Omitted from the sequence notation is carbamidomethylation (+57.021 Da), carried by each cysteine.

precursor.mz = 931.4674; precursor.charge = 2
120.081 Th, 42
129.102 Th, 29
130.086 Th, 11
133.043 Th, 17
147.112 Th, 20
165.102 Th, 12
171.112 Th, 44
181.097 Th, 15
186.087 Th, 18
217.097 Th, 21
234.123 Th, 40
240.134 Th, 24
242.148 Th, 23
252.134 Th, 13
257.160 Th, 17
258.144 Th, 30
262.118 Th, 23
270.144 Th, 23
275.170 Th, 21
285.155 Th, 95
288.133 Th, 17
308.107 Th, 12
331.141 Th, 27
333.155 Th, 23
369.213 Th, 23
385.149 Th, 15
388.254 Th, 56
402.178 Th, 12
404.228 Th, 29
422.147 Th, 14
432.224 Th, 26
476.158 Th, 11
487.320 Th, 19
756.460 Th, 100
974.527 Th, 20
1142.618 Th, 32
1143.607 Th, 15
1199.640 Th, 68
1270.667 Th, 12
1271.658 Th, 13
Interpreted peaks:
y1 +K	147.112
y2 +Q	275.170
y3 +L	388.254
y4 +V	487.320
y7 +PTA	756.460
y9 +SM	974.527
y11 +PA	1142.618
y12 +G	1199.640
y13 +A	1270.667
b2 +VA	171.112
b3 +N	285.155
b4 +F	432.224
y1-H2O	129.102
y1-NH3	130.086
y2-NH3	258.144
a3	257.160
a4	404.228
int(AN)	186.087
int(NF-CO)	234.123
int(LQ)	242.148
int(PTA-H2O)	252.134
int(NF)	262.118
int(PTA)	270.144
int(FC)	308.107
int(ANF)	333.155
int(PTAV)	369.213
int(NFC)	422.147
imm. F	120.081
imm. C(cam)	133.043
Proposed peptide: VANFCAGPASMPTAVLQK, firm, 99%
Chemical formula: C81H132N22O24S2
Precursor error: -1.3 ppm
Bonds covered: 12 of 17
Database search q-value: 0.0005
Precursor neutral mass: 1860.920 Da

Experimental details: Proteolysis was carried out with trypsin. Instrument | Q Exactive. Fragments with a clear isotope pattern were recalculated as singly charged ions.